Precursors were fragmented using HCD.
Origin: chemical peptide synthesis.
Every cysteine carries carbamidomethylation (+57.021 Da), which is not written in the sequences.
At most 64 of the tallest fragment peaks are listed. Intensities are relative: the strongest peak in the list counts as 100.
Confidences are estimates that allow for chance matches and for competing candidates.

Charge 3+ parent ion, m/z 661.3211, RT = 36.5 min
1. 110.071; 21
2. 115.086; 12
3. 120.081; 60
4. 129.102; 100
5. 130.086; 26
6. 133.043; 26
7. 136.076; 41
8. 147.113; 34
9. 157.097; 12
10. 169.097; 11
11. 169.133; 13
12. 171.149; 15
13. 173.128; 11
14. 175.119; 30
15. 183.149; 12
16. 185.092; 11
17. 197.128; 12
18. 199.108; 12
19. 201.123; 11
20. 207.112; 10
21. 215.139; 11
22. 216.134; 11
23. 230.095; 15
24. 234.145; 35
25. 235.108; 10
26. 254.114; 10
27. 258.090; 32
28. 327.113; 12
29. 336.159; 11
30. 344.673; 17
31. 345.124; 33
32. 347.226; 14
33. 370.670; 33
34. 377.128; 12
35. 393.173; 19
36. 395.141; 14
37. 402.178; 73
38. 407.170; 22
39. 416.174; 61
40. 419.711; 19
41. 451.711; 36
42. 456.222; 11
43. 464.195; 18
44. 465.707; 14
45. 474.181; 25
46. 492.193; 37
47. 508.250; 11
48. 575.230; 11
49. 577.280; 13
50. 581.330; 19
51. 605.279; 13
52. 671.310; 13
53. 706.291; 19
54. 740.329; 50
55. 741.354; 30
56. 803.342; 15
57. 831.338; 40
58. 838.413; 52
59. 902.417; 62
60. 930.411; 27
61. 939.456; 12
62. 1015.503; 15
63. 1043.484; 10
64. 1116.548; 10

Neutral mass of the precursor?
The neutral mass is 1980.941 Da, from (m/z − 1.00728) × 3.

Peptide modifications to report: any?
No.

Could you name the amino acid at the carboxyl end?
K, that is, lysine.

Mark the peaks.
y1-H2O (129.102) | a8 (902.417) | b7++ (416.174) | Imm-F (120.081) | y7 (838.413) | b7 (831.338) | int. PCSF (492.193) | y2 (234.145) | y1 (147.113) | int. PCS (345.124) | y6 (741.354) | b8 (930.411) | Imm-C(cam) (133.043) | y1-NH3 (130.086) | b7-H2O++ (407.170) | y5 (581.330) | y7++ (419.711) | a7 (803.342) | a9 (1015.503) | int. CSF (395.141) | y3 (347.226) | b8++ (465.707) | b6 (671.310) | int. CSF-H2O (377.128) | y8 (939.456) | a2 (157.097) | int. PCS-H2O (327.113) | b6++ (336.159) | y2-H2O (216.134) | b4 (456.222) | b2 (185.092) | b9 (1043.484)

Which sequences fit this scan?
PSDRQSCVLTPCSFISK (99%)